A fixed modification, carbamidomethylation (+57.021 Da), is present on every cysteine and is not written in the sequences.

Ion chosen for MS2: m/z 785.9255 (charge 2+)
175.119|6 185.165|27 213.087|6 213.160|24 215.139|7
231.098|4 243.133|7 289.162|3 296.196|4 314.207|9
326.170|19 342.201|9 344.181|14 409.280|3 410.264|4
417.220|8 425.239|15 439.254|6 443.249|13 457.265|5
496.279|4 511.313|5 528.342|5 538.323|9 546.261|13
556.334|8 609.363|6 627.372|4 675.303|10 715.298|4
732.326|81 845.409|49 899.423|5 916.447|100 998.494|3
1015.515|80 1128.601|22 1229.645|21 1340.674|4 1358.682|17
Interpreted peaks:
- y1, 175.119
- y2, 289.162
- y3, 417.220
- y4, 546.261
- y5, 675.303
- y6, 732.326
- y7, 845.409
- y8, 916.447
- y9, 1015.515
- y10, 1128.601
- y11, 1229.645
- y12, 1358.682
- b2, 213.160
- b3, 342.201
- b4, 443.249
- b5, 556.334
- y6-17, 715.298
- y8-17, 899.423
- y9-17, 998.494
- y12-18, 1340.674
- b4-18, 425.239
- b5-18, 538.323
- a2, 185.165
- a3, 314.207
- a5, 528.342
- internal ET-18, 213.087
- internal TL, 215.139
- internal ET, 231.098
- internal LE, 243.133
- internal LET-18, 326.170
- internal LET, 344.181
- internal LETL, 457.265
Leading candidate: VLETLVALGEEQNR
Confidence: 99%
Mods: none
Formula: C67H115N19O24
Error: +0.1 ppm
Explained intensity: 94%
Bond coverage: 12 of 13
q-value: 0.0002
Neutral mass: 1569.836 Da
Residues whose order the peaks leave open: V1-L2

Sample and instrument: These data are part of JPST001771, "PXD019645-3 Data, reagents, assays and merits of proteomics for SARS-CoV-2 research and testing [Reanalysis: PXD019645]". The sample: material: cells. Peptides were generated by digestion with trypsin. The mass spectrometer used for acquisition was Orbitrap Fusion Lumos.